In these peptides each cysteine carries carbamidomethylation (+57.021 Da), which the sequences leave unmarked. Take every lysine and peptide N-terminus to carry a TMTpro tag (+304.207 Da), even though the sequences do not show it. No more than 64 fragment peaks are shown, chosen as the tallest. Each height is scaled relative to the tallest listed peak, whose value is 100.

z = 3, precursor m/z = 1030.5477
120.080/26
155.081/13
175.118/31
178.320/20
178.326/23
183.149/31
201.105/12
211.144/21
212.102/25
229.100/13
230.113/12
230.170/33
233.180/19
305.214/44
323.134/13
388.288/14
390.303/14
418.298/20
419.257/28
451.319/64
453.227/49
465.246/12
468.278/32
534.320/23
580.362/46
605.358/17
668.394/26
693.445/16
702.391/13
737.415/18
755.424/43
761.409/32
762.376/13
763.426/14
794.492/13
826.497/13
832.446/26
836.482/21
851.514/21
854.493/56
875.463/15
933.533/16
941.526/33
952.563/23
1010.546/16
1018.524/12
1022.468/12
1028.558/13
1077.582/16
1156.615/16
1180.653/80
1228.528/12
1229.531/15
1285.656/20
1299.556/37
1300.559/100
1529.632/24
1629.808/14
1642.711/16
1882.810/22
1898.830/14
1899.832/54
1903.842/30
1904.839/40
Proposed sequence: YLSSVSSQETQGGPLAPMTGTIEK (prob. 0.99)
Monoisotopic mass: 3088.6248 Da | Precursor mass error: -1.1 ppm | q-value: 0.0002 | Species: Homo sapiens | Residues whose order the peaks leave open: L2-S3, T10-A16, P17-M18
What each peak is:
120.080/26 = ?
155.081/13 = ?
175.118/31 = ?
178.320/20 = ?
178.326/23 = ?
183.149/31 = ?
201.105/12 = ?
211.144/21 = ?
212.102/25 = int(GGP)
229.100/13 = ?
230.113/12 = ?
230.170/33 = ?
233.180/19 = ?
305.214/44 = whole tag
323.134/13 = ?
388.288/14 = ?
390.303/14 = ?
418.298/20 = ?
419.257/28 = ?
451.319/64 = y1
453.227/49 = ?
465.246/12 = ?
468.278/32 = b1
534.320/23 = ?
580.362/46 = y2
605.358/17 = ?
668.394/26 = b3
693.445/16 = y3
702.391/13 = ?
737.415/18 = b4-18
755.424/43 = b4
761.409/32 = ?
762.376/13 = ?
763.426/14 = ?
794.492/13 = y4
826.497/13 = a5
832.446/26 = ?
836.482/21 = b5-18
851.514/21 = y5
854.493/56 = b5
875.463/15 = ?
933.533/16 = ?
941.526/33 = b6
952.563/23 = y6
1010.546/16 = b7-18
1018.524/12 = ?
1022.468/12 = ?
1028.558/13 = b7
1077.582/16 = ?
1156.615/16 = b8
1180.653/80 = y8
1228.528/12 = ?
1229.531/15 = ?
1285.656/20 = b9
1299.556/37 = ?
1300.559/100 = ?
1529.632/24 = ?
1629.808/14 = ?
1642.711/16 = ?
1882.810/22 = ?
1898.830/14 = ?
1899.832/54 = ?
1903.842/30 = ?
1904.839/40 = ?

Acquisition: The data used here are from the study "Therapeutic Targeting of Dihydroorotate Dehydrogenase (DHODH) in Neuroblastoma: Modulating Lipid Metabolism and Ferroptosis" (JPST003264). The material is from Homo sapiens. enzyme=trypsin. The instrument was Orbitrap Fusion Lumos, and the fragmentation method was HCD.